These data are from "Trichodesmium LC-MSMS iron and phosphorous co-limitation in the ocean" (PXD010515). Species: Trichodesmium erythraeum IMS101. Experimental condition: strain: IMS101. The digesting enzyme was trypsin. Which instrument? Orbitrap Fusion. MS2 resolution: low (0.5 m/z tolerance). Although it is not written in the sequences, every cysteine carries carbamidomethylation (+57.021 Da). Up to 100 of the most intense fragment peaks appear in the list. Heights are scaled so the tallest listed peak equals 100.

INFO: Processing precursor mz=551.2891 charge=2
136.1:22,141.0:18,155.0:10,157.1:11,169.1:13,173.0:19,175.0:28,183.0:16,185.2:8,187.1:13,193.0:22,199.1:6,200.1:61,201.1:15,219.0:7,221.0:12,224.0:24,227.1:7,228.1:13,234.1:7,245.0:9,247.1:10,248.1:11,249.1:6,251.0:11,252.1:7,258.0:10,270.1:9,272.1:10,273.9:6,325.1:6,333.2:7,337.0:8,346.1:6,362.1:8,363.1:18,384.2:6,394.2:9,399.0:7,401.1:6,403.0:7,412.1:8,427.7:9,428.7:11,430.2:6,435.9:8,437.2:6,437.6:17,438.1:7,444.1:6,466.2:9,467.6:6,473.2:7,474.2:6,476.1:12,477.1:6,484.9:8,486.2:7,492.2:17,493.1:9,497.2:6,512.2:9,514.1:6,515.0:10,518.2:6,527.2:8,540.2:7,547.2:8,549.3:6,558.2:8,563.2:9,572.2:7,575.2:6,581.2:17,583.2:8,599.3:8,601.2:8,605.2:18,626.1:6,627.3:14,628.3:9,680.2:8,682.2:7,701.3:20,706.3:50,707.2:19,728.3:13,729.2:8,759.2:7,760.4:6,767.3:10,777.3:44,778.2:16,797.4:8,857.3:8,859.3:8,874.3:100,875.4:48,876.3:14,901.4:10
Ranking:
1. NIPATLEGMR, confident
Modifications: none
Mass error: -1.1 ppm
Intensity explained: 38%
Bond coverage: 7 of 9
From protein: SPFH domain, Band 7 family protein (Tery_1952, Q113W9)
Organism: Trichodesmium erythraeum
Ion assignments: y1 = 175.0 | a2 = 200.1 | b2 = 228.1 | b3 = 325.1 | y3-NH3 = 346.1 | y3 = 363.1 | y8++ = 437.6 | y4 = 492.2 | b5 = 497.2 | y5 = 605.2 | y6 = 706.3 | y6 M+1 = 707.2 | y7-H2O = 759.2 | y7 = 777.3 | y7 M+1 = 778.2 | y8-NH3 = 857.3 | y8 = 874.3 | y8 M+1 = 875.4